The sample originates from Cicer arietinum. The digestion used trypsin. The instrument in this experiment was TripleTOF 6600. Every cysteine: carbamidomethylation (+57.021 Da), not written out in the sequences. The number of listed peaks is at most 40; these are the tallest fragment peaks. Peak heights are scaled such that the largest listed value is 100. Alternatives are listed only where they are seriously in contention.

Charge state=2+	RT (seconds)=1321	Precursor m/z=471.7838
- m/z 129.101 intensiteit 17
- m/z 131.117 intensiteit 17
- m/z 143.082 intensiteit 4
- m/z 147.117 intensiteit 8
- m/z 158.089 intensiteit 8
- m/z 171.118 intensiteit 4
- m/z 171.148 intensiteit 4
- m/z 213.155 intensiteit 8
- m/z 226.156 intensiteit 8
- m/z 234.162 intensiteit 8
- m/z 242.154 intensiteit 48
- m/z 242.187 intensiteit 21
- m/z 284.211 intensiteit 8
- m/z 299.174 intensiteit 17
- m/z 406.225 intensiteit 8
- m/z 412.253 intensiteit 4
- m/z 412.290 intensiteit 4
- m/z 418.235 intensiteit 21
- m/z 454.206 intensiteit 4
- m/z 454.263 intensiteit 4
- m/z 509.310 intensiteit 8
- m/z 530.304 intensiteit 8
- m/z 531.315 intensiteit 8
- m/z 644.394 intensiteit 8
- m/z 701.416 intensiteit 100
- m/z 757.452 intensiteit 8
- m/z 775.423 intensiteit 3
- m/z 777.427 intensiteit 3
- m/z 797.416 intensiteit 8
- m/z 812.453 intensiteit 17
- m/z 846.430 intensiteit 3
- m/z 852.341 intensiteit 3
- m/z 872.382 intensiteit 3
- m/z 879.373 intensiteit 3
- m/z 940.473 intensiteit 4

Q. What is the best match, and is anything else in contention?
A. LQGILKPSS
Certainty: confident, 99%

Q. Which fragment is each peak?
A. 418.235 (y(4)) | 531.315 (y(5)) | 644.394 (y(6)) | 701.416 (y(7)) | 242.154 (b(2)) | 299.174 (b(3)) | 412.253 (b(4)) | 812.453 (y(8)-NH3) | 226.156 (internal KP) | 242.187 (internal LK) | 412.290 (internal GILK)

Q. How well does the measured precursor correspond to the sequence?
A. The error is -1.6 ppm, given a calculated m/z of 471.7846.

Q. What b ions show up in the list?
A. b2, b3 and b4.

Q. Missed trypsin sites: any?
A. No, none.